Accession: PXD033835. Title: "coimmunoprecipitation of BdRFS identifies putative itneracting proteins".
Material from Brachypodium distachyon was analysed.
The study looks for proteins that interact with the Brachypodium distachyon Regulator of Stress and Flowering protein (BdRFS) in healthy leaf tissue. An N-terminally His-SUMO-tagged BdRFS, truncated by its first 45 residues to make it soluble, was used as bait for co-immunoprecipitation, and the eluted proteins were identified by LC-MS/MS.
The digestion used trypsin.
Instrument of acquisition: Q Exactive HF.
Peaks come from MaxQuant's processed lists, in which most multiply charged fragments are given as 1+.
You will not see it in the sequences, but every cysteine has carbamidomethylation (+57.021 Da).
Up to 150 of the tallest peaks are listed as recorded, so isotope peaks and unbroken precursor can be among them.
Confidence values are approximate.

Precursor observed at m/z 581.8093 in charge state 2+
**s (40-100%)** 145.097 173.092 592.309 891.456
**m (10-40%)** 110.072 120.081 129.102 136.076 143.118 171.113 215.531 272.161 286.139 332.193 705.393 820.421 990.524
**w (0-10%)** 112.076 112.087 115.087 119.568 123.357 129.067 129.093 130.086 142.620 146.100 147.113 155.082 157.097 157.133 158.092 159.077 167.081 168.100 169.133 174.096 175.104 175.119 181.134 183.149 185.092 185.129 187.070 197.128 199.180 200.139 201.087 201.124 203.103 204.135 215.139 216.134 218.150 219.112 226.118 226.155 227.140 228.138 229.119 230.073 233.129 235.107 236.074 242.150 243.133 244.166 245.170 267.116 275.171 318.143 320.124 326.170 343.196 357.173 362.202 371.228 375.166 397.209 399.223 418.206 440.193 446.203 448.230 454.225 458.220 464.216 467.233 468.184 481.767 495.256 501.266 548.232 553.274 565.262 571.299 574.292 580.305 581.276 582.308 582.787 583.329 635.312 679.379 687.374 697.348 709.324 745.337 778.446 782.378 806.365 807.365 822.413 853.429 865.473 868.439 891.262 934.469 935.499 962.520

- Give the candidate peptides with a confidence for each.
  TAVADLPYGGAK (very high, 99%)

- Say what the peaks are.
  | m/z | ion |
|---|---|
| 129.067 | int(GA) |
| 129.102 | y1-18 |
| 130.086 | y1-17 |
| 136.076 | Imm-Y |
| 143.118 | int(AV-28) |
| 145.097 | a2 |
| 146.100 | a2 M+1 |
| 147.113 | y1 |
| 155.082 | b2-18 |
| 159.077 | int(AD-28) |
| 171.113 | int(AV) |
| 173.092 | b2 |
| 174.096 | b2 M+1 |
| 187.070 | int(AD) |
| 200.139 | y2-18 |
| 201.124 | y2-17 |
| 218.150 | y2 |
| 229.119 | int(DL) |
| 242.150 | int(AVA) |
| 244.166 | a3 |
| 245.170 | a3 M+1 |
| 272.161 | b3 |
| 275.171 | y3 |
| 286.139 | int(VAD) |
| 318.143 | int(PYG) |
| 326.170 | int(DLP) |
| 332.193 | y4 |
| 343.196 | b4 |
| 375.166 | int(PYGG) |
| 397.209 | int(ADLP) |
| 399.223 | int(VADL) |
| 446.203 | int(PYGGA) |
| 458.220 | b5 |
| 495.256 | y5 |
| 592.309 | y6 |
| 705.393 | y7 |
| 820.421 | y8 |
| 891.456 | y9 |
| 990.524 | y10 |

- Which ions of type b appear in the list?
  b2, b3, b4 and b5.